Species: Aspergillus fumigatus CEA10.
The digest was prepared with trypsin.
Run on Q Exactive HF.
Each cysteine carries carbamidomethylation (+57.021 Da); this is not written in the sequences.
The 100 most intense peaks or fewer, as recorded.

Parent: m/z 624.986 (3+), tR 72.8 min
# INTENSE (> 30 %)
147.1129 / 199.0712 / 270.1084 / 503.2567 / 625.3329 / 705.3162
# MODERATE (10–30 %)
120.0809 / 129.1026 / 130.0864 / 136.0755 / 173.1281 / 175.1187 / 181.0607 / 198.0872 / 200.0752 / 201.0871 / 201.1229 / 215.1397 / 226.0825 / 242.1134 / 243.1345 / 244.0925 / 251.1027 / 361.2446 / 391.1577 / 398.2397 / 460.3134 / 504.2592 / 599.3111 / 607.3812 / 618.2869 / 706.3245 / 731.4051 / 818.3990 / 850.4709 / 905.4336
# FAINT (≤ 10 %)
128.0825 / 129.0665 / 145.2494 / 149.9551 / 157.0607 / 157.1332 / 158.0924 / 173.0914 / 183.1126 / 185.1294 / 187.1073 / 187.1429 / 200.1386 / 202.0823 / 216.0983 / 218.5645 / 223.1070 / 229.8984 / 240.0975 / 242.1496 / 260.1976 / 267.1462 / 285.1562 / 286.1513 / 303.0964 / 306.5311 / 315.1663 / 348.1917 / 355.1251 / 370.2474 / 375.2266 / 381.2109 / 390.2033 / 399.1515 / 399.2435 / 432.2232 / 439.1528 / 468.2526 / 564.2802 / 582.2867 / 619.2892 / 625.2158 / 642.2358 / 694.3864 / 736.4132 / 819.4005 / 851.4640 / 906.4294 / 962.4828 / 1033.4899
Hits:
  [+27.9949]-KQISNLQQSISDAEQR: 0.75
  K[+27.9949]QISNLQQSISDAEQR: 0.05
  anything else: 0.20
Neutral mass: 1871.936 Da
Fragment assignments (best match):
- a1, 129.1026
- y1-NH3, 158.0924
- y1, 175.1187
- b2-H2O, 267.1462
- b2, 285.1562
- y2-NH3, 286.1513
- ISN internal, 315.1663
- b6-NH3++, 348.1917
- a3, 370.2474
- b3-NH3, 381.2109
- b3, 398.2397
- b3 isotope, 399.2435
- y3, 432.2232
- y4, 503.2567
- y4 isotope, 504.2592
- b5-NH3, 582.2867
- b5, 599.3111
- y5, 618.2869
- y5 isotope, 619.2892
- b6-H2O, 694.3864
- y6, 705.3162
- y6 isotope, 706.3245
- y7, 818.3990
- y7 isotope, 819.4005
- y8, 905.4336
- y8 isotope, 906.4294
- y9, 1033.4899